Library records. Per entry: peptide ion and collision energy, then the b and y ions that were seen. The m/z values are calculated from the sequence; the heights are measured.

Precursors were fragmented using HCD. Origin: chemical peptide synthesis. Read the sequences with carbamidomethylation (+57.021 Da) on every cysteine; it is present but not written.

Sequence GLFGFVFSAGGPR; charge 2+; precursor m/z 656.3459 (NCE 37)
171.113 8 b2
175.119 4 y1
272.172 4 y2
318.181 4 b3
329.193 5 y3
375.203 10 b4
386.215 9 y4
457.252 10 y5
522.271 2 b5
544.284 34 y6
691.352 100 y7
790.421 70 y8
937.489 27 y9
994.510 64 y10
1141.579 17 y11

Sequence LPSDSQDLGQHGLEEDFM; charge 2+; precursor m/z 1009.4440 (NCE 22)
739.350 20 b14²⁺
743.321 20 b7
803.871 20 b15²⁺
861.384 100 b16²⁺
934.919 100 b17²⁺
952.902 60 y17²⁺

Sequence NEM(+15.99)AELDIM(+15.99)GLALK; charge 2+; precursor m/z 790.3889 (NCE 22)
147.113 27 y1
244.093 45 b2
260.197 36 y2
331.234 64 y3
391.128 73 b3
462.165 45 b4
501.340 36 y5
591.208 55 b5
648.375 36 y6
668.846 64 y12²⁺
704.292 36 b6
733.367 27 y13²⁺
761.459 27 y7
819.319 18 b7
876.486 91 y8
932.403 18 b8
989.570 100 y9
1079.438 9 b9
1118.613 55 y10
1189.650 55 y11
1249.544 9 b11
1336.685 27 y12

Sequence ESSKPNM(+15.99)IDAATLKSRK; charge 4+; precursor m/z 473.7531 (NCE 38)
147.113 37 y1
217.082 5 b2
259.674 6 y4²⁺
303.214 7 y2
316.216 10 y5²⁺
366.740 26 y6²⁺
390.246 100 y3
402.259 26 y7²⁺
437.777 41 y8²⁺
452.216 6 b8²⁺
487.601 9 y13³⁺
495.291 74 y9²⁺
518.341 95 y4
530.299 2 y14³⁺
551.833 20 y10²⁺
631.425 47 y5
682.372 5 y12²⁺
730.898 8 y13²⁺
732.473 41 y6
803.510 23 y7
874.547 13 y8
989.574 18 y9
1102.658 3 y10

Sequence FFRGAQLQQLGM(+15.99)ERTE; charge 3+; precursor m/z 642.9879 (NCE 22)
148.060 7 y1
249.108 6 y2
341.147 2 y5²⁺
354.185 6 b6²⁺
369.658 6 y6²⁺
405.209 6 y3
410.727 15 b7²⁺
426.200 20 y7²⁺
451.245 2 b3
474.756 60 b8²⁺
490.229 17 y8²⁺
534.252 11 y4
538.785 100 b9²⁺
554.259 11 y9²⁺
579.304 4 b5
595.327 55 b10²⁺
610.801 6 y10²⁺
623.838 7 b11²⁺
681.287 10 y5
697.356 5 b12²⁺
707.362 17 b6
738.309 96 y6
761.877 2 b13²⁺
816.910 1 y14²⁺
820.446 18 b7
839.928 6 b14²⁺
851.393 38 y7
890.444 4 y15²⁺
948.505 16 b8
979.451 28 y8
1076.564 10 b9
1107.510 4 y9
1189.648 1 b10

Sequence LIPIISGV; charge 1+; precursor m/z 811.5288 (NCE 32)
175.108 4 y2
227.175 15 b2
262.140 8 y3
324.228 96 b3
375.224 24 y4
437.312 30 b4
488.308 2 y5
550.396 7 b5
585.361 100 y6
637.428 3 b6
698.445 2 y7

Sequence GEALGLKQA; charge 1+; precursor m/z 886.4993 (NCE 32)
187.071 22 b2
218.114 29 y2
258.108 64 b3
346.208 100 y3
371.193 14 b4
428.214 70 b5
459.293 15 y4
516.314 28 y5
541.298 43 b6
629.398 16 y6
669.393 9 b7
700.435 15 y7
797.452 73 b8

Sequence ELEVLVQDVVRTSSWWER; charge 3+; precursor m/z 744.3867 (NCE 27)
175.119 2 y1
243.134 12 b2
372.177 12 b3
471.245 5 b4
554.270 3 y8²⁺
584.329 3 b5
603.804 2 y9²⁺
653.339 5 y10²⁺
676.320 2 y4
710.852 10 y11²⁺
763.352 3 y5
774.881 47 y12²⁺
824.416 81 y13²⁺
850.384 1 y6
880.958 100 y14²⁺
930.492 41 y15²⁺
951.432 2 y7
995.013 41 y16²⁺
1051.555 1 y17²⁺